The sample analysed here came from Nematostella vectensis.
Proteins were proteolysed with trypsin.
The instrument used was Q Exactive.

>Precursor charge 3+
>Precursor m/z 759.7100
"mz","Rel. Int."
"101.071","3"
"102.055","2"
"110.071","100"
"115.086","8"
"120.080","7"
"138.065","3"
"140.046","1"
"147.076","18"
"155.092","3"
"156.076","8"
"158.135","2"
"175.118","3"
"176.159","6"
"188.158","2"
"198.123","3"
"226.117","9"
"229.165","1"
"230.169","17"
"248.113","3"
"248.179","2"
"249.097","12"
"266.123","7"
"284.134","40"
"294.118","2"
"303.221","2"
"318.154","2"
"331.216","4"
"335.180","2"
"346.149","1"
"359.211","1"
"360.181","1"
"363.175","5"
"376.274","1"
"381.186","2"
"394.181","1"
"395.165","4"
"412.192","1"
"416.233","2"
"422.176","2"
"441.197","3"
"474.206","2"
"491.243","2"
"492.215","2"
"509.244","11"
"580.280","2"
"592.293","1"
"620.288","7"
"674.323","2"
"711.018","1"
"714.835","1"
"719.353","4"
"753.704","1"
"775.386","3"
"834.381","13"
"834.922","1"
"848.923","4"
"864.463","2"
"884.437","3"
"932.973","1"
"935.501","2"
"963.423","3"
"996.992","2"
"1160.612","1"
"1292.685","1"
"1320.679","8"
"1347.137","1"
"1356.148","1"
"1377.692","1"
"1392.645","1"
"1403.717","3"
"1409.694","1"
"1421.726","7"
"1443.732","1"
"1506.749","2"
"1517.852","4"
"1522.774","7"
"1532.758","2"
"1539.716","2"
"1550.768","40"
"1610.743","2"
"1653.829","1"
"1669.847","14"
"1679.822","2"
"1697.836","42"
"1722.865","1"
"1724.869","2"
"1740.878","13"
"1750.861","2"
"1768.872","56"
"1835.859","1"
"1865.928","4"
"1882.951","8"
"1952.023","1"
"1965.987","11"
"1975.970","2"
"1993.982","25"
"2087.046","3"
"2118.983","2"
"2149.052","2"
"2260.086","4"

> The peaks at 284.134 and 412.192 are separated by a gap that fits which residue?
The spacing of 128.058 matches glutamine (Q), whose residue mass is 128.059.

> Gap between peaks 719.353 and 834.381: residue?
Here the gap is 115.028, a match for aspartate (D) with its residue mass of 115.027.

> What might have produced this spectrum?
(tmt)-TC(cam)EVDEK(tmt)TEFAPQHQ [99%]

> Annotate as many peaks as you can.
imm Q = 101.071, imm E = 102.055, imm H = 110.071, imm F = 120.080, y1 = 147.076, internal PQ-CO = 198.123, internal PQ = 226.117, cleaved tag = 230.169, y2-H2O = 266.123, y2 = 284.134, a1 = 303.221, b1 = 331.216, internal PQH = 363.175, y3-H2O = 394.181, y3-NH3 = 395.165, y3 = 412.192, b2 = 491.243, y4-NH3 = 492.215, y4 = 509.244, y5 = 580.280, a3 = 592.293, b3 = 620.288, b4 = 719.353, precursor-H2O+++ = 753.704, b5 = 834.381, b6 = 963.423, a7 = 1292.685, b7 = 1320.679, b8-H2O = 1403.717, b8 = 1421.726, y10 = 1443.732, a9 = 1522.774, b9-H2O = 1532.758, b9 = 1550.768, a10 = 1669.847, b10-H2O = 1679.822, b10 = 1697.836, a11 = 1740.878, b11-H2O = 1750.861, b11 = 1768.872, b12 = 1865.928, a13 = 1965.987, b13-H2O = 1975.970, b13 = 1993.982

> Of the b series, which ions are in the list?
b1, b2, b3, b4, b5, b6, b7, b8, b9, b10, b11, b12 and b13.

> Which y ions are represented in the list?
y1, y2, y3, y4, y5 and y10.